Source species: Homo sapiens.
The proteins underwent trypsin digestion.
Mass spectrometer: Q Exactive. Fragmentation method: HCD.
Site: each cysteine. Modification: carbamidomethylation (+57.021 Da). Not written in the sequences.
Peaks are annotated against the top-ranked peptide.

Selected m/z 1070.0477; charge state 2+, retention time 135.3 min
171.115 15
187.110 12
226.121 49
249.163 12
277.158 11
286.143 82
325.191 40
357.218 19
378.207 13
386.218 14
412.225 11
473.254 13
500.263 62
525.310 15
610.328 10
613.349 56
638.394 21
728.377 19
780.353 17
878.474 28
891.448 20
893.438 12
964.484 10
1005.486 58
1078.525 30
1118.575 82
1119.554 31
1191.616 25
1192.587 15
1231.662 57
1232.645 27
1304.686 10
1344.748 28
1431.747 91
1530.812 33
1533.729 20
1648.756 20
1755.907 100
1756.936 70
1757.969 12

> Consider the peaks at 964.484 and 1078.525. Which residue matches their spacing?
Delta = 114.041; match: asparagine (N) (residue mass 114.043).

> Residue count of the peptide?
Peptide length = 19 residues.

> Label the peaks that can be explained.
1078.53 (y9); 1191.62 (y10); 1648.76 (y15); 1533.73 (y14); 780.35 (y6); 386.22 (y3); 473.25 (y4); 378.21 (b3); 893.44 (y7); 249.16 (a2); 277.16 (b2); 1304.69 (y11); 964.48 (y8)

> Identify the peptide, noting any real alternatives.
LYTLDGGDIINALCFSPNR
ID confidence: secure